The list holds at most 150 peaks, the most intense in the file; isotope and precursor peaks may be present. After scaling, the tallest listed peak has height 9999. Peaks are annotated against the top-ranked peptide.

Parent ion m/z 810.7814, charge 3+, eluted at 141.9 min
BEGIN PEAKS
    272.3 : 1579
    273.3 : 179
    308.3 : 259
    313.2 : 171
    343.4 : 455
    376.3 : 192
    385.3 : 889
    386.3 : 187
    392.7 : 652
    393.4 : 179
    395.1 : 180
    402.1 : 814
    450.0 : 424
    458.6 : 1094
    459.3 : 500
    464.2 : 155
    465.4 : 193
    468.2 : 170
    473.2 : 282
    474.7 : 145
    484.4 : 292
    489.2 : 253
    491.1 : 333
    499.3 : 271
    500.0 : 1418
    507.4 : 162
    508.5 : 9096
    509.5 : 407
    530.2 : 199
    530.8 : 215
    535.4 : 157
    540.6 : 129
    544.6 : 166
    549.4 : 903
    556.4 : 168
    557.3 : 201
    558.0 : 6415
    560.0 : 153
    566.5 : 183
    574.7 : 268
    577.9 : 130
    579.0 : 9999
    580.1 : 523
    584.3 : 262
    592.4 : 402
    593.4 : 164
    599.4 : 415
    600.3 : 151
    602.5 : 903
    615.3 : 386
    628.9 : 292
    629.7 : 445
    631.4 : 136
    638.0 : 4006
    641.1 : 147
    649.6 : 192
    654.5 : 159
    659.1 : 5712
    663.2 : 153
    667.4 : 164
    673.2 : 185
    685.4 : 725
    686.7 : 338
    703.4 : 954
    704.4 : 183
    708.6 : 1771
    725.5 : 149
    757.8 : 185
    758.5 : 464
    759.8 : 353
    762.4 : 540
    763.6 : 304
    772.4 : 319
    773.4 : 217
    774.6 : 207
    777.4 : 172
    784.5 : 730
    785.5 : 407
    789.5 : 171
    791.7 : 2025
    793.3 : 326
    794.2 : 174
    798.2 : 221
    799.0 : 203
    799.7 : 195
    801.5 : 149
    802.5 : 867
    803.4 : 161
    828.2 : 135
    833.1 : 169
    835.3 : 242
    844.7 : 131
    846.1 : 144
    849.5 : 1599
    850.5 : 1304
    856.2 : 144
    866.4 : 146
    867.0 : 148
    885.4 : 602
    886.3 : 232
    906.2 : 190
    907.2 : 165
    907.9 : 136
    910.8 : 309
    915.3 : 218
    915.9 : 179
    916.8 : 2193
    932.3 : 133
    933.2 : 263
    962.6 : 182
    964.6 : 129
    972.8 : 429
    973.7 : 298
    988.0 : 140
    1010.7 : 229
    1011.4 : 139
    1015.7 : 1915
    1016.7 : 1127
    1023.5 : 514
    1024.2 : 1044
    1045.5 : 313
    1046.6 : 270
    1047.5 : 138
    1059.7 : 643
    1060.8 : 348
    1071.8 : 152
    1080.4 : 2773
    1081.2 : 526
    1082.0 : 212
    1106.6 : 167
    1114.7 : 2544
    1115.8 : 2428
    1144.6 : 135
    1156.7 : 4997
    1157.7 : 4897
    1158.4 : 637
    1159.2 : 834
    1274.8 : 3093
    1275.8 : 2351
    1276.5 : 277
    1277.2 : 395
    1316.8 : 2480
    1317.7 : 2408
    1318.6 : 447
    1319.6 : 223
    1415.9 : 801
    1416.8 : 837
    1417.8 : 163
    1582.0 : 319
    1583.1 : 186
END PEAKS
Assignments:
272.3: y2
385.3: y3
386.3: y3+i
402.1: b6²⁺
484.4: y4
508.5: b8²⁺
558.0: b9²⁺
579.0: y10²⁺
599.4: y5
600.3: y5+i
602.5: b4
628.9: b10-H2O²⁺
638.0: b10²⁺
659.1: y11²⁺
703.4: b5
704.4: b5+i
708.6: y12²⁺
762.4: y6
763.6: y6+i
791.7: b13²⁺
802.5: b6
803.4: b6+i
849.5: y7
915.3: y16²⁺
916.8: b15²⁺
1015.7: b8
1016.7: b8+i
1059.7: y9
1060.8: y9+i
1080.4: b18²⁺
1114.7: b9
1156.7: y10
1274.8: b10
1275.8: b10+i
1316.8: y11
1317.7: y11+i
1415.9: y12
1416.8: y12+i
1582.0: b13
1583.1: b13+i
Peptide matches:
1. (tmt)-TASLTVNVVC(cam)PPISYDVLPR (99%)
Molecular formula: C106[13C]4H181N26[15N]O32S
Theoretical neutral mass: 2429.3191 Da
Precursor mass error: +1.3 ppm
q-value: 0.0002
From protein: Membrane-associated protein (PAPYR_1043, A0ABQ8UVC9)
Residues: 1186-1205
Species: Paratrimastix pyriformis
Order not shown by the fragments: T1-L4, N7-V8, P12-I13, P19-R20

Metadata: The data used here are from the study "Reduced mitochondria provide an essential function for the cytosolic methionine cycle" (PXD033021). The sample comes from Paratrimastix pyriformis. Recorded for this sample: material: cells; tmt channels: differential centrifugation subcellular fractions (LOPIT). Proteins were subjected to digestion with trypsin. Run on Orbitrap Fusion, fragmented with CID. Fragment m/z values are accurate only to about 0.5.